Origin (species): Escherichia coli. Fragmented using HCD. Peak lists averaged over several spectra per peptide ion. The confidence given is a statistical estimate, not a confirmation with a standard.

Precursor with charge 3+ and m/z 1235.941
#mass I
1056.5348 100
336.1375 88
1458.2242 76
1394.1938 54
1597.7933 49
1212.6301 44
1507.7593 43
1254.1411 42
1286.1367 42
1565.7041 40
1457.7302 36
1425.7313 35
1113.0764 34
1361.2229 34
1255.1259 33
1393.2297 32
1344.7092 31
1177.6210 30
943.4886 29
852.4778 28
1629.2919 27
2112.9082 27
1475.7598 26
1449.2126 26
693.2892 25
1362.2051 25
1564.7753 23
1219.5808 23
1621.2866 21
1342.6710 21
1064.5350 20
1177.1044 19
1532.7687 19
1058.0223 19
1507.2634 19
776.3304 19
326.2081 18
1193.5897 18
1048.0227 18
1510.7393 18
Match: MGFIEDVETIM(+15.99)AQIPEGHQTALFSATMPEAIRR, good
Modified residues: oxidation on M11 | Monoisotopic mass: 3704.8001 Da | Order not shown by the fragments: M1-F3, E8-I10, P15-E16, G17-R33
Labelled peaks:
| m/z | ion |
|---|---|
| 943.4886 | y17^2+ |
| 1056.5348 | y19^2+ |
| 1113.0764 | y20^2+ |
| 1177.1044 | y21^2+ |
| 1212.6301 | y22^2+ |
| 1286.1367 | y23^2+ |
| 1457.7302 | y26^2+ |
| 1507.2634 | y27^2+ |
| 1564.7753 | y28^2+ |
| 1629.2919 | y29^2+ |
| 336.1375 | b3 |
| 693.2892 | b6 |
| 1048.0227 | y19-NH3^2+ |
| 1254.1411 | y23-CH4SO^2+ |
| 1425.7313 | y26-CH4SO^2+ |
| 1449.2126 | y26-NH3^2+ |
| 1532.7687 | y28-CH4SO^2+ |
| 1177.6210 | y21^2+ M+1 |
| 1458.2242 | y26^2+ M+1 |
| 1507.7593 | y27^2+ M+1 |